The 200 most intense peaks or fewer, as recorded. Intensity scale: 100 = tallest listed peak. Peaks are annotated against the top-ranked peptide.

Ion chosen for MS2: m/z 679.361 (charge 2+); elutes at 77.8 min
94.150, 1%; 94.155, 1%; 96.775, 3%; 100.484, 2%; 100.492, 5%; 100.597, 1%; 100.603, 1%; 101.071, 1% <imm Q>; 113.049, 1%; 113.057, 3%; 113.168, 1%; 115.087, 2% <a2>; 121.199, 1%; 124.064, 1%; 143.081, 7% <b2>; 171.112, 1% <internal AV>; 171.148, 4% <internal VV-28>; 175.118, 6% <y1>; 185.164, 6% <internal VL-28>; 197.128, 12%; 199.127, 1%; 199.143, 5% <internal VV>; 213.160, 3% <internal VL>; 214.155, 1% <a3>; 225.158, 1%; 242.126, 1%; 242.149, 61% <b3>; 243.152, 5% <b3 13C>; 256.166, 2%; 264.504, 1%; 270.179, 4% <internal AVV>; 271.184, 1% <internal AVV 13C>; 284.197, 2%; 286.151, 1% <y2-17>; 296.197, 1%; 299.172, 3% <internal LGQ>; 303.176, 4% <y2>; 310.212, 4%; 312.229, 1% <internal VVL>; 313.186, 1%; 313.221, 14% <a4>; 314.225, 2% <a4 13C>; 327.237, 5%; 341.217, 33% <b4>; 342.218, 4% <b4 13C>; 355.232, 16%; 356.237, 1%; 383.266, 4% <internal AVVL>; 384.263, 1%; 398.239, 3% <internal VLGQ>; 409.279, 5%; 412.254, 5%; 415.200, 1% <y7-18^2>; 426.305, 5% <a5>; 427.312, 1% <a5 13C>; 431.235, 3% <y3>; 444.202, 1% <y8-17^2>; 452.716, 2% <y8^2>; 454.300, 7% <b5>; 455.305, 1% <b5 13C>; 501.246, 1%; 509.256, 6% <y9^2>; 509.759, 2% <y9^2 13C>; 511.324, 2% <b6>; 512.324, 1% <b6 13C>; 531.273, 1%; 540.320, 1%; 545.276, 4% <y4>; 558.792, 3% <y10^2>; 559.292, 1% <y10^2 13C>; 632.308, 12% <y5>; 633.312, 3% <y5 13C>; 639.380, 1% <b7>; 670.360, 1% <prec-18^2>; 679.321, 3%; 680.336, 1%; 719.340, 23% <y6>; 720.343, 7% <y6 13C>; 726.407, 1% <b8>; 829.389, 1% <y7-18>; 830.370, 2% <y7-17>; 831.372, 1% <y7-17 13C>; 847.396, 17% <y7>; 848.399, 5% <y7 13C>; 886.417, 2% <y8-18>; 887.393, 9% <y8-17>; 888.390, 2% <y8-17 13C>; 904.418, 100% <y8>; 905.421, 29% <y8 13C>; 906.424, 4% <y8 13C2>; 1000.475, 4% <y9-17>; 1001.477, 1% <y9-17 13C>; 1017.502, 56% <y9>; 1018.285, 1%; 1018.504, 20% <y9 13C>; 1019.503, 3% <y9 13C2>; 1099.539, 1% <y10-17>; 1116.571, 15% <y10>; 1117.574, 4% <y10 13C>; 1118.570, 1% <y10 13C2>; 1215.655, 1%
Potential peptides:
1. AAVVLGQSSNQQR (prob. 0.99)
Monoisotopic mass: 1356.7110 Da; Cleavages seen: 11 of 12; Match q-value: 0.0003; Measured neutral mass: 1356.707 Da; Order not fixed by the main ion series: none

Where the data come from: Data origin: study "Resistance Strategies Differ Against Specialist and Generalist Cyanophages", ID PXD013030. Recorded for this sample: organism: Synechococcus; treatment: cyanophage infection. The enzyme used for digestion was trypsin. Instrument: Q Exactive, HCD.